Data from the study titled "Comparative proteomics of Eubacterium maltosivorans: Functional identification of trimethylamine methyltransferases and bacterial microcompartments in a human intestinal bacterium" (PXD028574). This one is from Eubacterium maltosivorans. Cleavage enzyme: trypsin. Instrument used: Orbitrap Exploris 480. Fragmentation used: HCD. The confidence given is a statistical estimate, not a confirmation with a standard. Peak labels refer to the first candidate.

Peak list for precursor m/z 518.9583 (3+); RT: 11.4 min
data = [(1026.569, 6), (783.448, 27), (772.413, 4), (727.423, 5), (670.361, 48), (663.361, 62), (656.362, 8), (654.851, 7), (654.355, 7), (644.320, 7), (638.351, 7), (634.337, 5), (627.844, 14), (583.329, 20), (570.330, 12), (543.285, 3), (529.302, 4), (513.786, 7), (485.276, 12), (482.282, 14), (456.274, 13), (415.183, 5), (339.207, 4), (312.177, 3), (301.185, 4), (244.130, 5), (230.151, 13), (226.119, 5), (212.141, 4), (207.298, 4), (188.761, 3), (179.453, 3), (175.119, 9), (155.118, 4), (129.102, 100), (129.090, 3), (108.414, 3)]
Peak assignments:
y1+ +R	175.12
y2+ +H	312.18
y4+ +GL	482.28
y5+ +T	583.33
y6+ +S	670.36
y7+ +L	783.45
y8++ +K	456.27
y9+ +D	1026.57
y9++	513.79
y10++ +I	570.33
y11++ +D	627.84
y12++ +A	663.36
y13+++ +K	485.28
b2+ +TK	230.15
b3+ +A	301.19
b5+ +DI	529.30
b6+ +D	644.32
b7+ +K	772.41
y12-H2O++	654.36
y12-NH3++	654.85
b2-H2O+	212.14
DK internal	244.13
ADID internal	415.18
Candidate: TKADIDKLSTGLHR (secure)
Modifications: none
Theoretical neutral mass: 1553.8526 Da
Error: +0.3 ppm
Bonds covered: 12 of 13
Protein's organism: Eubacterium maltosivorans